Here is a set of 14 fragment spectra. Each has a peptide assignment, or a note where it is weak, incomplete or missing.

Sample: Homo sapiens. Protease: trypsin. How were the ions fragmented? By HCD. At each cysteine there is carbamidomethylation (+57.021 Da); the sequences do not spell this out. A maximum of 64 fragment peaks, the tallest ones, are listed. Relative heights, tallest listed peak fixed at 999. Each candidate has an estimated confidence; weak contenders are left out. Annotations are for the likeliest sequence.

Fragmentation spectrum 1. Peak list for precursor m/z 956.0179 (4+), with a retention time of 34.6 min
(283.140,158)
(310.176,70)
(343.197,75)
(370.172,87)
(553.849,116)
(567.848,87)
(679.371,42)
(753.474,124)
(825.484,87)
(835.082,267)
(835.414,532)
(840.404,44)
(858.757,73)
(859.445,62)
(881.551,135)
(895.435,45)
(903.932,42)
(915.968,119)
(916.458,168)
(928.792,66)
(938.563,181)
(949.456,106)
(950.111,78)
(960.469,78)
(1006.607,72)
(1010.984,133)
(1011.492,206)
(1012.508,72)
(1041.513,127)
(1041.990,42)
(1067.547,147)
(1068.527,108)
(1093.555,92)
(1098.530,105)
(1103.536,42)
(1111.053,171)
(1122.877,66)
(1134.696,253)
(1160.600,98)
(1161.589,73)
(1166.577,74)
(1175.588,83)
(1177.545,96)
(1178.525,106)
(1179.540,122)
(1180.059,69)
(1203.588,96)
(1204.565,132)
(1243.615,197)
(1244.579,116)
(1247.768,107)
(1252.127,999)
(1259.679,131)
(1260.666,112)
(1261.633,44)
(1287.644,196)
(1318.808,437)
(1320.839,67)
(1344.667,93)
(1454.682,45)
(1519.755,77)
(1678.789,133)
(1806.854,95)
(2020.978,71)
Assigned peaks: 310.18 (y2), 825.48 (y6), 1160.60 (y9), 1259.68 (y10), 1678.79 (y14), 1806.85 (y15), 903.93 (y15^2+), 960.47 (y16^2+), 2020.98 (y17), 1010.98 (y17^2+), 1067.55 (y18^2+), 1111.05 (y19^2+), 1203.59 (y21^2+), 1252.13 (y22^2+), 835.08 (y22^3+), 1287.64 (y23^2+), 858.76 (y23^3+), 753.47 (b7), 881.55 (b8), 938.56 (b9), 1134.70 (b11), 567.85 (b11^2+), 1247.77 (b12), 1318.81 (b13), 1166.58 (y20-NH3^2+), 1243.62 (y22-NH3^2+), 283.14 (internal QGP), 343.20 (internal TLQ), 370.17 (internal PGQS), 835.41 (y22^3+ isotope), 1011.49 (y17^2+ isotope)
Call: KPSLLTLQGPVLAPGQSLTLQCGSDVGYDRFVLYK
Posterior probability: 0.70
Could also be: KPSLLTLQGPVLAPGQSLTLQCGSDVGYN[Deamidated]RFVLYK - 0.20
Another sequence also explains some of the peaks.

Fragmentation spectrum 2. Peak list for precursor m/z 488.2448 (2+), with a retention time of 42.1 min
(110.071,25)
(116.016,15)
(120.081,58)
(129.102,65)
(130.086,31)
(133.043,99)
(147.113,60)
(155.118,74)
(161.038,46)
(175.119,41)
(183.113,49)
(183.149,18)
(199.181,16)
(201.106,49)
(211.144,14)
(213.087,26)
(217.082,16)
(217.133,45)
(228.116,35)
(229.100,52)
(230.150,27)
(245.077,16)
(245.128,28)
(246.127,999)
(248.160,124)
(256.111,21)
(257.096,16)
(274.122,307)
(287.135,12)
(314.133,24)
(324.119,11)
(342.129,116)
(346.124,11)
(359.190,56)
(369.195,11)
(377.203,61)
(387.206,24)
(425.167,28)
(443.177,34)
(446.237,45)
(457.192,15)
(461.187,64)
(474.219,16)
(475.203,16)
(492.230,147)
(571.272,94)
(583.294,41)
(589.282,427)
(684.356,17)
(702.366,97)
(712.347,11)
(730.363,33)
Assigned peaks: 147.11 (y1), 248.16 (y2), 377.20 (y3), 492.23 (y4), 589.28 (y5), 702.37 (y6), 274.12 (b2), 387.21 (b3), 129.10 (y1-H2O), 130.09 (y1-NH3), 230.15 (y2-H2O), 359.19 (y3-H2O), 474.22 (y4-H2O), 475.20 (y4-NH3), 571.27 (y5-H2O), 684.36 (y6-H2O), 256.11 (b2-H2O), 369.20 (b3-H2O), 133.04 (a1), 246.13 (a2), 183.15 (internal IP-CO), 211.14 (internal IP), 213.09 (internal PN[Deamidated]), 217.08 (internal N[Deamidated]E-CO), 245.08 (internal N[Deamidated]E), 324.12 (internal PN[Deamidated]E-H2O), 342.13 (internal PN[Deamidated]E), 346.12 (internal N[Deamidated]ET), 443.18 (internal PN[Deamidated]ET)
Call: CLIPN[Deamidated]ETK
Posterior probability: 0.50
Could also be: CIIPN[Deamidated]ETK - 0.50
Mass alone cannot separate the I and L versions.

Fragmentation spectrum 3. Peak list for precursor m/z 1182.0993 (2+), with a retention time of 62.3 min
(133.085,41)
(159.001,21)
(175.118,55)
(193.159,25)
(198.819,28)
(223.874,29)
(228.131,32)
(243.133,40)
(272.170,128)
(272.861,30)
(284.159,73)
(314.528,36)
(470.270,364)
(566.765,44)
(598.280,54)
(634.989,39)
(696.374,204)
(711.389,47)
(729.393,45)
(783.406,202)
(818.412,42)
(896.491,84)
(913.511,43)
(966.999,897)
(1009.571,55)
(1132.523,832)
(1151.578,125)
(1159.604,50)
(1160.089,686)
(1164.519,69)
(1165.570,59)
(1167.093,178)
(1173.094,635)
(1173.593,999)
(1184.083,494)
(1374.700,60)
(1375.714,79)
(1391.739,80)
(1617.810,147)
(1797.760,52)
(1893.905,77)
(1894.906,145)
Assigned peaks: 175.12 (y1), 272.17 (y2), 470.27 (y4), 913.51 (y8), 1391.74 (y12), 696.37 (y12^2+), 967.00 (y17^2+), 1893.91 (b17), 783.41 (y7-NH3), 896.49 (y8-NH3), 1009.57 (y9-NH3), 1374.70 (y12-NH3), 1617.81 (y14-NH3), 284.16 (b3-H2O), 598.28 (b6-H2O), 1173.09 (precursor-H2O^2+), 1173.59 (precursor-NH3^2+), 228.13 (internal LN), 243.13 (internal LE), 1375.71 (y12-NH3 isotope), 1894.91 (b17 isotope)
Call: STLEGQLNESMFLLSSRPTPR
Posterior probability: 0.90
Could also be: none found
Mods: none
Calculated monoisotopic mass: 2362.1951 Da
Precursor mass error: -4.7 ppm
Protein match: Serine/threonine-protein kinase ULK4 (ULK4, Q96C45)

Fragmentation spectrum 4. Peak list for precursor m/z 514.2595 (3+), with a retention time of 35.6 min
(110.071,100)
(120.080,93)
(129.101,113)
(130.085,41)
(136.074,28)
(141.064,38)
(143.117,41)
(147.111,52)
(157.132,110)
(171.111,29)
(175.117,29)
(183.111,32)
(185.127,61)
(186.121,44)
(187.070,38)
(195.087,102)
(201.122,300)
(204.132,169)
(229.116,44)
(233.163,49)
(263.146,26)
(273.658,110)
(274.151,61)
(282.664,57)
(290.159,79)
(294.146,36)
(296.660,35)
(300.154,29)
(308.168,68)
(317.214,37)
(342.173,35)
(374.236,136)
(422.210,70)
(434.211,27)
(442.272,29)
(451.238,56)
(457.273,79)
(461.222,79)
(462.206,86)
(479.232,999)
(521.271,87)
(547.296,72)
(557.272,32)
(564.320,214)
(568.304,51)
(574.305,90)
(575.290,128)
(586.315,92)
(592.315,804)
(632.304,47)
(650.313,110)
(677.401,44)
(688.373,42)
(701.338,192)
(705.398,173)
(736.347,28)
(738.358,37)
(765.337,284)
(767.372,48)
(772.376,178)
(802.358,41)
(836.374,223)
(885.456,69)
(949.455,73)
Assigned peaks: 147.11 (y1), 204.13 (y2), 317.21 (y3), 374.24 (y4), 521.27 (y5), 650.31 (y6), 765.34 (y7), 836.37 (y8), 949.46 (y9), 195.09 (b2), 308.17 (b3), 422.21 (b4), 479.23 (b5), 592.32 (b6), 296.66 (b6^2+), 705.40 (b7), 129.10 (y1-H2O), 130.09 (y1-NH3), 186.12 (y2-H2O), 457.27 (y5-CH4SO), 586.32 (y6-CH4SO), 632.30 (y6-H2O), 701.34 (y7-CH4SO), 772.38 (y8-CH4SO), 885.46 (y9-CH4SO), 290.16 (b3-H2O), 461.22 (b5-H2O), 462.21 (b5-NH3), 574.31 (b6-H2O), 575.29 (b6-NH3), 688.37 (b7-NH3), 451.24 (a5), 564.32 (a6), 677.40 (a7), 143.12 (internal GL-CO), 157.13 (internal LA-CO), 171.11 (internal GL), 185.13 (internal LA), 187.07 (internal AD), 300.15 (internal LAD), 342.17 (internal GLNG), 110.07 (Imm-H)
Call: HGLNGILADEM[Oxidation]GLGK
Posterior probability: 0.99
Could also be: none found
Mods: oxidation on M11
Calculated monoisotopic mass: 1539.7715 Da
Precursor mass error: -9.6 ppm
Protein match: SWI/SNF-related matrix-associated actin-dependent regulator of chromatin subfamily A containing DEAD/H box 1 (SMARCAD1, Q9H4L7)

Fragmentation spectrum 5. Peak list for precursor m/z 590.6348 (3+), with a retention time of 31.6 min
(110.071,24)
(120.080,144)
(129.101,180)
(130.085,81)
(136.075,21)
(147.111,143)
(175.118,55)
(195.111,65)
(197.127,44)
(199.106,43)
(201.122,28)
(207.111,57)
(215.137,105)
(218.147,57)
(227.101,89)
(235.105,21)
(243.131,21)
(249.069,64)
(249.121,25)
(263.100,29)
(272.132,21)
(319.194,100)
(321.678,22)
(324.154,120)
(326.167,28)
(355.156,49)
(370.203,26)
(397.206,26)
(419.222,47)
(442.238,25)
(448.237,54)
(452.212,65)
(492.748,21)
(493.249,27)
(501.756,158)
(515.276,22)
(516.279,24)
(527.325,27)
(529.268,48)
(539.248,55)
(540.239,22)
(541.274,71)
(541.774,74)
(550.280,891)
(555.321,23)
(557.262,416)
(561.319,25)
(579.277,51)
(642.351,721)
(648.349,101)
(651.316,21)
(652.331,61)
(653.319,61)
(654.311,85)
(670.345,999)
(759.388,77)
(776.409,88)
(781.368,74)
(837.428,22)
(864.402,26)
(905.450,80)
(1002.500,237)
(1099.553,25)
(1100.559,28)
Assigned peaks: 147.11 (y1), 218.15 (y2), 319.19 (y3), 448.24 (y4), 561.32 (y5), 648.35 (y6), 776.41 (y7), 905.45 (y8), 1002.50 (y9), 501.76 (y9^2+), 1099.55 (y10), 550.28 (y10^2+), 272.13 (b2), 557.26 (b5), 670.35 (b6), 129.10 (y1-H2O), 130.09 (y1-NH3), 201.12 (y2-NH3), 759.39 (y7-NH3), 492.75 (y9-H2O^2+), 541.27 (y10-H2O^2+), 539.25 (b5-H2O), 540.24 (b5-NH3), 652.33 (b6-H2O), 653.32 (b6-NH3), 529.27 (a5), 642.35 (a6), 195.11 (internal PP), 199.11 (internal PE-CO), 215.14 (internal LE-CO), 227.10 (internal PE), 243.13 (internal LE), 324.15 (internal PPE), 355.16 (internal PEQ), 442.24 (internal REVG), 452.21 (internal PPEQ), 493.25 (y9-H2O^2+ isotope), 541.77 (y10-H2O^2+ isotope), 1100.56 (y10 isotope)
Call: DREVGIPPEQSLETAK isolated at M+1
Posterior probability: 0.90
Could also be: none found
Mods: none
Calculated monoisotopic mass: 1767.9003 Da
Protein match: Actin-related protein 3 (ACTR3, P61158)

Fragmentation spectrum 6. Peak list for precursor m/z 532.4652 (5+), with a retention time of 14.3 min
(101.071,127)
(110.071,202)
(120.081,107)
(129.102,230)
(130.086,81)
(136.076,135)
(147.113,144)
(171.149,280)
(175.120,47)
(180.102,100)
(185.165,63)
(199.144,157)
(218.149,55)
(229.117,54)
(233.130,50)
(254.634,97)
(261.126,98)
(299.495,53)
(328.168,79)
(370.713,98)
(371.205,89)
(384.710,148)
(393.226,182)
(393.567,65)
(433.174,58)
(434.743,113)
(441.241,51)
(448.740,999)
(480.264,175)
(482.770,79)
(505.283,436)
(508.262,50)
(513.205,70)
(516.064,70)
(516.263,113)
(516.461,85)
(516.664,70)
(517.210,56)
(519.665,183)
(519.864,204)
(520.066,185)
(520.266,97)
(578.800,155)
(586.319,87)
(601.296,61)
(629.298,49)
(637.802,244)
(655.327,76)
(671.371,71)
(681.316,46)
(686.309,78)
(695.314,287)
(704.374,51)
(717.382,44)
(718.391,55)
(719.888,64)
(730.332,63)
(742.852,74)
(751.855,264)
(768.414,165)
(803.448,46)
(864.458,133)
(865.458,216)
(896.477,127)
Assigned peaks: 147.11 (y1), 371.21 (y3), 601.30 (y5), 730.33 (y6), 637.80 (y11^2+), 695.31 (y12^2+), 751.86 (y13^2+), 508.26 (b4), 254.63 (b4^2+), 655.33 (b5), 328.17 (b5^2+), 768.41 (b6), 384.71 (b6^2+), 896.48 (b7), 448.74 (b7^2+), 299.50 (b7^3+), 505.28 (b8^2+), 578.80 (b9^2+), 129.10 (y1-H2O), 130.09 (y1-NH3), 686.31 (y12-H2O^2+), 742.85 (y13-H2O^2+), 480.26 (a4), 519.67 (precursor-CH4SO^5+), 229.12 (internal ID), 233.13 (internal LM[Oxidation]-CO), 261.13 (internal LM[Oxidation]), 101.07 (Imm-Q), 110.07 (Imm-H), 120.08 (Imm-F), 519.86 (precursor-CH4SO^5+ isotope), 520.07 (precursor-CH4SO^5+ 2nd isotope), 520.27 (precursor-CH4SO^5+ 3rd isotope)
Call: HRVDFLQLM[Oxidation]IDSQNSKETESHK
Posterior probability: 0.99
Could also be: none found
Mods: oxidation on M9
Calculated monoisotopic mass: 2657.2868 Da
Precursor mass error: +1.1 ppm
Protein match: Cytochrome P450 3A4 (CYP3A4, P08684)

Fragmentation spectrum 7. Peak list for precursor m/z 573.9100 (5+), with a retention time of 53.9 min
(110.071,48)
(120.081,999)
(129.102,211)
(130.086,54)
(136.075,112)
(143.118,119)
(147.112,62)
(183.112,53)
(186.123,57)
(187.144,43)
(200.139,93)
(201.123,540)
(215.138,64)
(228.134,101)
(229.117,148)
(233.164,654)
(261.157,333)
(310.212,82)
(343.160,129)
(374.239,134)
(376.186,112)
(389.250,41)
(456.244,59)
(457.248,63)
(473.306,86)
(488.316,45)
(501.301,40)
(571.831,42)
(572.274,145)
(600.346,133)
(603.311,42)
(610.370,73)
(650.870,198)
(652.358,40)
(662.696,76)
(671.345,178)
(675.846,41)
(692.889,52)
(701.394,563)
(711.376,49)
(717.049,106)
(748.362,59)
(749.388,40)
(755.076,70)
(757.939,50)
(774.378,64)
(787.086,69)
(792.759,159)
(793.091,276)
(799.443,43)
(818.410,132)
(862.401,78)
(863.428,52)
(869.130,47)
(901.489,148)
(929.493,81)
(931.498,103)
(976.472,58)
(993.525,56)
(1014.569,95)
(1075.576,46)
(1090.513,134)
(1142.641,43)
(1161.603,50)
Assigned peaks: 147.11 (y1), 374.24 (y3), 473.31 (y4), 610.37 (y5), 901.49 (y7), 1014.57 (y8), 571.83 (y9^2+), 600.35 (y10^2+), 650.87 (y11^2+), 701.39 (y12^2+), 757.94 (y13^2+), 929.49 (y16^2+), 662.70 (y17^3+), 717.05 (y18^3+), 792.76 (y20^3+), 261.16 (b2), 376.19 (b3), 603.31 (b5), 129.10 (y1-H2O), 130.09 (y1-NH3), 233.16 (a2), 186.12 (internal GK), 187.14 (internal IT-CO), 200.14 (internal IN-CO), 201.12 (internal LD-CO), 215.14 (internal IT), 228.13 (internal IN), 229.12 (internal LD), 343.16 (internal DIN), 456.24 (internal LDIN), 110.07 (Imm-H), 120.08 (Imm-F), 136.08 (Imm-Y), 793.09 (y20^3+ isotope)
Call: FLDINLYKDNNITTGKIYQHVINK isolated at M+1
Posterior probability: 0.90
Could also be: none found
Mods: none
Calculated monoisotopic mass: 2863.5232 Da
Protein match: CTP synthase 2 (CTPS2, Q9NRF8)

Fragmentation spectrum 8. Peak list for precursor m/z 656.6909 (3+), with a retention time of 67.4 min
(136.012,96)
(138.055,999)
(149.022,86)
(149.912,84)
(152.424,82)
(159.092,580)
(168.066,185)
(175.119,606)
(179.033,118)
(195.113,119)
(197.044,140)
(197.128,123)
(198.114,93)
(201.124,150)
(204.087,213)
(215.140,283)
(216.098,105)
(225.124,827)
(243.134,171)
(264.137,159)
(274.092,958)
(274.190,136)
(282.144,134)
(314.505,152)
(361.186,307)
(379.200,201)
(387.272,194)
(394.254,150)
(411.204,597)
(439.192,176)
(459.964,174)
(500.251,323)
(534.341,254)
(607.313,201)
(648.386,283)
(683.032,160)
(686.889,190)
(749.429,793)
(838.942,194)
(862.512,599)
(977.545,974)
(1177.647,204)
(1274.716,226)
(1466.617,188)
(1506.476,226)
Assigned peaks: 175.12 (y1), 274.19 (y2), 387.27 (y3), 534.34 (y4), 648.39 (y5), 749.43 (y6), 862.51 (y7), 977.55 (y8), 1177.65 (y10), 1274.72 (y11), 243.13 (b2), 500.25 (b4), 225.12 (b2-H2O), 411.20 (b3-H2O), 215.14 (a2), 195.11 (internal PP), 201.12 (internal SI), 216.10 (internal TN), 264.14 (internal PPS-H2O), 282.14 (internal PPS), 379.20 (internal PPPS), 607.31 (internal PPPSID), 159.09 (Imm-W)
Call: [Acetyl]-VTWAPPPSIDLTNFLVR
Posterior probability: 0.99
Could also be: none found
Mods: acetylation on the N-terminus
Calculated monoisotopic mass: 1967.0516 Da
Precursor mass error: -0.4 ppm
Protein match: Fibronectin (FN1, P02751)

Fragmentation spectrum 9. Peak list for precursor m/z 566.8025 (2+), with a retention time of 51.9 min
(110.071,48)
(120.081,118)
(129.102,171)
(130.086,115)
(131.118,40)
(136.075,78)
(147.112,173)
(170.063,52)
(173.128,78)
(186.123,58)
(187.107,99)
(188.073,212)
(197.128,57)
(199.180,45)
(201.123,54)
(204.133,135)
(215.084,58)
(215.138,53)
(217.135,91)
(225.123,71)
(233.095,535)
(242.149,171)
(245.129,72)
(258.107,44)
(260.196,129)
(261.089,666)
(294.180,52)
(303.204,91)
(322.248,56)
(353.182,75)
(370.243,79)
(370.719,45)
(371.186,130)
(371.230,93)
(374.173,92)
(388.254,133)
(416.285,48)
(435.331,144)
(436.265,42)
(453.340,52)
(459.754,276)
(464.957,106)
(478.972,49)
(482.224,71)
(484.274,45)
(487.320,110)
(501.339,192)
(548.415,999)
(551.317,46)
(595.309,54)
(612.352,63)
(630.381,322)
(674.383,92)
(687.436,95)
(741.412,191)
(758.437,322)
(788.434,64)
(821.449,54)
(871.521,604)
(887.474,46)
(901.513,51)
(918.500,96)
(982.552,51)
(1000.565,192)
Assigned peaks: 147.11 (y1), 260.20 (y2), 388.25 (y3), 501.34 (y4), 630.38 (y5), 758.44 (y6), 871.52 (y7), 436.27 (y7^2+), 1000.57 (y8), 261.09 (b2), 374.17 (b3), 129.10 (y1-H2O), 130.09 (y1-NH3), 370.24 (y3-H2O), 371.23 (y3-NH3), 741.41 (y6-NH3), 370.72 (y6-H2O^2+), 982.55 (y8-H2O), 233.10 (a2), 242.15 (internal IQ), 258.11 (internal QE), 484.27 (internal IQEI)
Call: MEIQEIQLK isolated at M+1
Posterior probability: 0.90
Could also be: none found
Mods: none
Calculated monoisotopic mass: 1130.6005 Da

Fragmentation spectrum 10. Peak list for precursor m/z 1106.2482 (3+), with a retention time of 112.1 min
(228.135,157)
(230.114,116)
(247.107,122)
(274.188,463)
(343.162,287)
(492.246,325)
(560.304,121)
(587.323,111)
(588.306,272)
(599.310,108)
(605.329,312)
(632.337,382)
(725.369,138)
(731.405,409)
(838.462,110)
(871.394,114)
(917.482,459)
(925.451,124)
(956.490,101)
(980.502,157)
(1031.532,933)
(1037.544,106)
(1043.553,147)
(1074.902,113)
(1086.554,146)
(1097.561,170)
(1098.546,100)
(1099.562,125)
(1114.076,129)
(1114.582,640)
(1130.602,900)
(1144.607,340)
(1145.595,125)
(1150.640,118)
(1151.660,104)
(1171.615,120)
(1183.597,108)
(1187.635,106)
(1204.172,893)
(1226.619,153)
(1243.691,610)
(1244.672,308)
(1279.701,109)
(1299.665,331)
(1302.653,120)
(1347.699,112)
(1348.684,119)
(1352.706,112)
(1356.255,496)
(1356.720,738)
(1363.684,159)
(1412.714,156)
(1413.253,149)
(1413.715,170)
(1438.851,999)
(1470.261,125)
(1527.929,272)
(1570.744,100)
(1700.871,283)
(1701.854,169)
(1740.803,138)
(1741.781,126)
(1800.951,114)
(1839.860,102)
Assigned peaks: 632.34 (y5), 731.41 (y6), 917.48 (y7), 1031.53 (y8), 1130.60 (y9), 1243.69 (y10), 1700.87 (y14), 1114.08 (y20^2+), 1299.67 (y23^2+), 492.25 (b4), 605.33 (b5), 980.50 (b18^2+), 1226.62 (y22-NH3^2+), 1347.70 (y24-NH3^2+), 247.11 (b2-H2O), 587.32 (b5-H2O), 588.31 (b5-NH3), 228.14 (internal IGG), 343.16 (internal VNE), 1114.58 (y20^2+ isotope)
Call: YTLNILEEIGGGQKVNDDIIVNWVNETLR isolated at M+1
Posterior probability: 0.80
Could also be: YTLNILEEIGGGQKVN[Deamidated]DDIIVNWVNETLR - 0.05; other - 0.15
Deamidation and a 13C precursor both add about 1 Da.
Protein match: Plastin-2 (LCP1, P13796)

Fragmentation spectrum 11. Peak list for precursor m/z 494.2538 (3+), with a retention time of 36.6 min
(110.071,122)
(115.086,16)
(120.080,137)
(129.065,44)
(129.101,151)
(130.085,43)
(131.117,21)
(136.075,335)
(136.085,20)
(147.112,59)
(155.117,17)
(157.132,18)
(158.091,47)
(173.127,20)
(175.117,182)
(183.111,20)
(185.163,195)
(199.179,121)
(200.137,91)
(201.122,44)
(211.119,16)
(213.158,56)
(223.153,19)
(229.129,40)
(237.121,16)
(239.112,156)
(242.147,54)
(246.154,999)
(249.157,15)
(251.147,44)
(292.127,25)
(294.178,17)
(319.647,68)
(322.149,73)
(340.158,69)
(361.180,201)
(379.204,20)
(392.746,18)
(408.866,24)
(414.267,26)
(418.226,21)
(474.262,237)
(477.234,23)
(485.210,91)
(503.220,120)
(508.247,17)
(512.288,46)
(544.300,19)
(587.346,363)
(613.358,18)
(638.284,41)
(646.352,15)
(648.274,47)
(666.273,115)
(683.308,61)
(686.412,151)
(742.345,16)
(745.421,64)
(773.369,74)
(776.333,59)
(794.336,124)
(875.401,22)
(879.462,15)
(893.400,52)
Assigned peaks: 175.12 (y1), 246.15 (y2), 361.18 (y3), 474.26 (y4), 587.35 (y5), 294.18 (y5^2+), 686.41 (y6), 239.11 (b2), 340.16 (b3), 503.22 (b4), 794.34 (b6), 893.40 (b7), 158.09 (y1-NH3), 229.13 (y2-NH3), 322.15 (b3-H2O), 485.21 (b4-H2O), 648.27 (b5-H2O), 776.33 (b6-H2O), 875.40 (b7-H2O), 211.12 (a2), 185.16 (internal VL-CO), 213.16 (internal VL), 292.13 (internal YQ), 110.07 (Imm-H), 136.08 (Imm-Y)
Call: THTYYQVLIDAR isolated at M+1
Posterior probability: 0.90
Could also be: none found
Mods: none
Calculated monoisotopic mass: 1478.7518 Da
Protein match: Polymerase delta-interacting protein 2 (POLDIP2, Q9Y2S7)

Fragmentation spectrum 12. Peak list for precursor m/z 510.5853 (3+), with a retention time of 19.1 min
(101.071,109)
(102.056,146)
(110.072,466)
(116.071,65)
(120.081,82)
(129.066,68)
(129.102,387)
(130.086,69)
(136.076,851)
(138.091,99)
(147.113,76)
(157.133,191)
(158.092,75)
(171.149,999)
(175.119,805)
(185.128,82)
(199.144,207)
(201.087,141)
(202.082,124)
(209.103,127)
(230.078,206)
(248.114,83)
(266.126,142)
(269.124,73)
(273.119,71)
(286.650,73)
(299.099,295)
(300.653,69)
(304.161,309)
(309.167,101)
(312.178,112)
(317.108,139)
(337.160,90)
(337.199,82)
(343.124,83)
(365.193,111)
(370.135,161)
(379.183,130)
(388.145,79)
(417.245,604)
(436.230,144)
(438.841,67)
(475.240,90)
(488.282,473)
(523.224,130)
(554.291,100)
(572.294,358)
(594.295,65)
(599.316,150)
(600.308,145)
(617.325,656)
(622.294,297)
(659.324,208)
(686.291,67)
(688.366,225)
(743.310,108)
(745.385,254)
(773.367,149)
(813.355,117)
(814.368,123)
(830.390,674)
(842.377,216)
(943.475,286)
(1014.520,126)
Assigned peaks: 175.12 (y1), 312.18 (y2), 475.24 (y3), 572.29 (y4), 286.65 (y4^2+), 659.32 (y5), 773.37 (y6), 830.39 (y7), 943.48 (y8), 1014.52 (y9), 199.14 (b2), 158.09 (y1-NH3), 171.15 (a2), 157.13 (internal AL-CO), 185.13 (internal AL), 202.08 (internal NS), 110.07 (Imm-H), 136.08 (Imm-Y)
Call: VVDN[Deamidated]SALGNSPYHR
Posterior probability: 0.65
Could also be: VVDNSALGNSPYHR isolated at M+1 - 0.35
Deamidation and a 13C precursor both add about 1 Da.
Protein match: Large ribosomal subunit protein uL14m (MRPL14, Q6P1L8)

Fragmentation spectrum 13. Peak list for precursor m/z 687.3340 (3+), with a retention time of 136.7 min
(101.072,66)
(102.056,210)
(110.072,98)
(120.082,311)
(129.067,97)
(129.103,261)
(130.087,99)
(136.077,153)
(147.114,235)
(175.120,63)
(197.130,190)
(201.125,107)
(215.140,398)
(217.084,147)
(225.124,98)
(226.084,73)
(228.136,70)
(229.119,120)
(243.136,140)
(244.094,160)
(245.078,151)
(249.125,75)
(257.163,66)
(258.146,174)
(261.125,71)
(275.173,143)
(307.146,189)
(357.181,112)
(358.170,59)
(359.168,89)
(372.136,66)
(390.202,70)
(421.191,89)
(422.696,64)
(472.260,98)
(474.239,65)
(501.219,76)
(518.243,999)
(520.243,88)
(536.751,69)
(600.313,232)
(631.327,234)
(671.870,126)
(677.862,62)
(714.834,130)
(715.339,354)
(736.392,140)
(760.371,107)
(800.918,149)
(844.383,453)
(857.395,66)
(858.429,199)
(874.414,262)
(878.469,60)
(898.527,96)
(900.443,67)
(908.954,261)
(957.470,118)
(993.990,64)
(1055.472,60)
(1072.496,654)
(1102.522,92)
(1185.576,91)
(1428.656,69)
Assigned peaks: 147.11 (y1), 307.15 (y2), 421.19 (y3), 518.24 (y4), 631.33 (y5), 760.37 (y6), 874.41 (y7), 1102.52 (y9), 359.17 (b3), 472.26 (b4), 600.31 (b5), 715.34 (b6), 358.17 (b6^2+), 844.38 (b7), 422.70 (b7^2+), 957.47 (b8), 1072.50 (b9), 536.75 (b9^2+), 1185.58 (b10), 1428.66 (b12), 714.83 (b12^2+), 129.10 (y1-H2O), 130.09 (y1-NH3), 501.22 (y4-NH3), 857.40 (y7-NH3), 1055.47 (b9-NH3), 201.13 (internal DL-CO), 215.14 (internal EL-CO), 217.08 (internal DE-CO), 225.12 (internal EL-H2O), 228.14 (internal IN), 229.12 (internal DL), 243.14 (internal EL), 244.09 (internal QD), 245.08 (internal DE), 357.18 (internal DLQ), 372.14 (internal PNC), 101.07 (Imm-Q), 102.06 (Imm-E)
Call: RSDLQDELDINELPNCK isolated at M+1
Posterior probability: 0.90
Could also be: none found
Mods: only the fixed ones
Calculated monoisotopic mass: 2057.9688 Da

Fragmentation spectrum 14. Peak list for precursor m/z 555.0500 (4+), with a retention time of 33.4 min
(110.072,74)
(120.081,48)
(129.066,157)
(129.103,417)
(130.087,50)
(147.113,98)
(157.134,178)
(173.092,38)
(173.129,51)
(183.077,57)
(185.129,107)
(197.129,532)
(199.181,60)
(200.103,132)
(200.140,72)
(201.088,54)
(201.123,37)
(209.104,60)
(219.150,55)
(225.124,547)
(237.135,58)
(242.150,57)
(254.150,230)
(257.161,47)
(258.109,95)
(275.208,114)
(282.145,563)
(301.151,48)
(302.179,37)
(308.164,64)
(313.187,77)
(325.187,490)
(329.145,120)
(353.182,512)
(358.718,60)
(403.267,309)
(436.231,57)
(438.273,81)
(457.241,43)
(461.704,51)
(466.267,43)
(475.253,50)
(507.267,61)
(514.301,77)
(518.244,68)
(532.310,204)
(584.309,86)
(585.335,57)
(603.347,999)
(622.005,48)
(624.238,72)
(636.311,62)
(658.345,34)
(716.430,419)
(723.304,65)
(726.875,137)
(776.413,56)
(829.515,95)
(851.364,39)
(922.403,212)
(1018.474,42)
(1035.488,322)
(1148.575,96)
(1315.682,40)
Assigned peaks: 147.11 (y1), 282.15 (b5^2+), 507.27 (b9^2+), 129.10 (y1-H2O), 130.09 (y1-NH3), 209.10 (y4-NH3^2+), 110.07 (Imm-H), 120.08 (Imm-F)
Call: AFSEKSHLIVHQRIHTGEK
Posterior probability: 0.40
Could also be: [Acetyl]-GLGAVILVHAENGDLIAQEQK - 0.15; other - 0.45
Another sequence also explains some of the peaks.